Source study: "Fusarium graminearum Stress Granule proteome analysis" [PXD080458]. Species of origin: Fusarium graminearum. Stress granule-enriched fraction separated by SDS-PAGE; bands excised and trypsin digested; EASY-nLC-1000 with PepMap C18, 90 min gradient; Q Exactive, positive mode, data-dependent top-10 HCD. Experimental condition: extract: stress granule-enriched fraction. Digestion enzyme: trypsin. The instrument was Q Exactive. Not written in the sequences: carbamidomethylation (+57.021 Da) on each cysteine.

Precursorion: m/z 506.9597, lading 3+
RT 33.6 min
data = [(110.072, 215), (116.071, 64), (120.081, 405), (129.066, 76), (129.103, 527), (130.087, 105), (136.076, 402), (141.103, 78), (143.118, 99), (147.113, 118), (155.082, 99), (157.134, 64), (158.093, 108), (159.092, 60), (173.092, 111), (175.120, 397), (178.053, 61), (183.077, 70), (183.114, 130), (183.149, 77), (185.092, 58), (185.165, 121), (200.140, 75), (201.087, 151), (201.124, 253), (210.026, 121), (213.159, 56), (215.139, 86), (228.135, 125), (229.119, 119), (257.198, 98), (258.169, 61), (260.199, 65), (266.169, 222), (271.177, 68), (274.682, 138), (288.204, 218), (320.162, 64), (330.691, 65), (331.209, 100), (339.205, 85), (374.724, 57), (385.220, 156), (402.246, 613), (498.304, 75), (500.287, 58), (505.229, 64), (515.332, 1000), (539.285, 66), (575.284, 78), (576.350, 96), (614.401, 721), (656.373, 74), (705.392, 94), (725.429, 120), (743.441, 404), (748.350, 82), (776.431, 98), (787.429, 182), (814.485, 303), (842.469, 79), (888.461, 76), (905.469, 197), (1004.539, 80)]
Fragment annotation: 515.332 -> y4+ | 614.401 -> y5+ | 402.246 -> y3+ | 129.103 -> b2++ | 743.441 -> y6+ | 136.076 -> immonium Y | 175.120 -> y1+ | 814.485 -> y7+ | 201.124 -> internal VE-CO | 288.204 -> y2+ | 905.469 -> b8+ | 385.220 -> y3-NH3+ | 201.087 -> internal EA | 228.135 -> internal IN | 185.165 -> internal VI-CO | 725.429 -> y6-H2O+ | 229.119 -> internal VE | 173.092 -> internal EA-CO | 158.093 -> y1-NH3+ | 257.198 -> b2+ | 776.431 -> b7+ | 576.350 -> b5+ | 705.392 -> b6+ | 1004.539 -> b9+ | 888.461 -> b8-NH3+ | 200.140 -> internal IN-CO | 498.304 -> y4-NH3+ | 183.077 -> internal EA-H2O | 271.177 -> y2-NH3+ | 320.162 -> internal YGV | 258.169 -> y4++ | 213.159 -> internal VI
Proposed peptide: KKYGVEAEVINLR [0.99]
Chemical formula: C68H115N19O20
Matched intensity: 68%
Bond coverage: 9 of 12
Precursor neutral mass: 1517.857 Da